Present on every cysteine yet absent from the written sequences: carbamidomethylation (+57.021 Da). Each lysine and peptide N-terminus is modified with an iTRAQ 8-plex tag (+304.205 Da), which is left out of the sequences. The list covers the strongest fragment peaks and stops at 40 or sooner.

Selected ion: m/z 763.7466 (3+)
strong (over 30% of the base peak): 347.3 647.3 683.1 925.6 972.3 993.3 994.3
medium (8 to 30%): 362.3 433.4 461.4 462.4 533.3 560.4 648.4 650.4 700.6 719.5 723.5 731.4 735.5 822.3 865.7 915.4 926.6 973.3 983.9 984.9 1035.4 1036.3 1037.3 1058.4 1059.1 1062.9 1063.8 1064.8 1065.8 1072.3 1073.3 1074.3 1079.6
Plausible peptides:
* GVVYSDTALKGQDGDR (99%)
PTMs: only the fixed ones
Error: -1.8 ppm
Share of listed intensity explained: 54%
Cleavages seen: 9 of 15
Precursor neutral mass: 2288.218 Da
Order taken from the database: S5-D6, T7-L9, G11-D13, G14-D15
Ion assignments: y3 (347.3); b1 (362.3); a2 (433.4); b2 (461.4); b2+i (462.4); b3 (560.4); y6 (647.3); y6+i (648.4); y10^2 (683.1); b4 (723.5); b10^2 (822.3); y13^2 (865.7); y14^2 (915.4); b6 (925.6); b6+i (926.6); b13^2 (972.3); b15^2 (1058.4); y7 (1079.6)

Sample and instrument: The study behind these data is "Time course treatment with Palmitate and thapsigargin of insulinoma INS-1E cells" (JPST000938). The sample is from Rattus rattus. Sample conditions: material: INS-1E insulinoma cells; strain: INS-1E. Peptides were generated by digestion with trypsin. Tandem mass spectra were obtained on LTQ Orbitrap Velos by means of CID fragmentation. MS2 resolution: low (0.5 m/z tolerance).